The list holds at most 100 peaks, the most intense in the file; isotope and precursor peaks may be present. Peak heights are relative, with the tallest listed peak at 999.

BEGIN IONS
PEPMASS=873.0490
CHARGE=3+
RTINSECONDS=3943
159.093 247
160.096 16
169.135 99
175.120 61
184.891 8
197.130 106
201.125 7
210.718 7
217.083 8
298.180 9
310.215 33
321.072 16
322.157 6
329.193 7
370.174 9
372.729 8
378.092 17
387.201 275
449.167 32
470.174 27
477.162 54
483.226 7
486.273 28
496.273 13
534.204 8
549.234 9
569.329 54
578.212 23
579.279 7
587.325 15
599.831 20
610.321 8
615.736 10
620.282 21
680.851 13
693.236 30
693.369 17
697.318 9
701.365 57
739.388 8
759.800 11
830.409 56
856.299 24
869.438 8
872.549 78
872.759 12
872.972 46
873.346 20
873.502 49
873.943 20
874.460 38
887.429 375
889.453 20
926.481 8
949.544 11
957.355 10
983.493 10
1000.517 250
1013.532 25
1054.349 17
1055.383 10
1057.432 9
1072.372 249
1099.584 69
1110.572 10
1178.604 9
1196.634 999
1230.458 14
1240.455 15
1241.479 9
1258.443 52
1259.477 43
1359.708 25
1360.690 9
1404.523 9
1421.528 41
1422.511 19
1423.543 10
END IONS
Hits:
* C[Carbamidomethyl]C[Carbamidomethyl]GVTDYTDWYPVLGENTVPDR	0.99
Chemical formula: C113H165N29O39S2; Matched intensity: 81%; Cleavages seen: 19 of 21; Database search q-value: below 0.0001; From protein: Tetraspanin-9 (TSPAN9, O75954); Protein's organism: Homo sapiens; Measured neutral mass: 2616.125 Da
Explained peaks:
y(1) +R	175.120
y(3) +PD	387.201
y(4) +V	486.273
y(5) +T	587.325
y(6) +N	701.365
y(7) +E	830.409
y(8) +G	887.429
y(9) +L	1000.517
y(10) +V	1099.584
y(11) +P	1196.634
y(12) +Y	1359.708
b(2) +C[Carbamidomethyl]C[Carbamidomethyl]	321.072
b(3) +G	378.092
b(4) +V	477.162
b(5) +T	578.212
b(6) +D	693.236
b(7) +Y	856.299
b(8) +T	957.355
b(9) +D	1072.372
b(10) +W	1258.443
b(11) +Y	1421.528
y(3)-NH3	370.174
y(9)-NH3	983.493
b(10)-H2O	1240.455
a(4)	449.167
a(10)	1230.458
PV-CO internal	169.135
PV internal	197.130
VT internal	201.125
TD internal	217.083
TVP internal	298.180
PVL internal	310.215
PVLGEN internal	610.321
imm(W)	159.093
imm(W) isotope	160.096

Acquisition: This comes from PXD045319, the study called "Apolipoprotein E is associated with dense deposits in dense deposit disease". Sampled organism(s): Homo sapiens. The sample: material: laser-microdissected glomeruli (FFPE kidney biopsy); clinical group: C3 glomerulonephritis. The sample was digested using trypsin.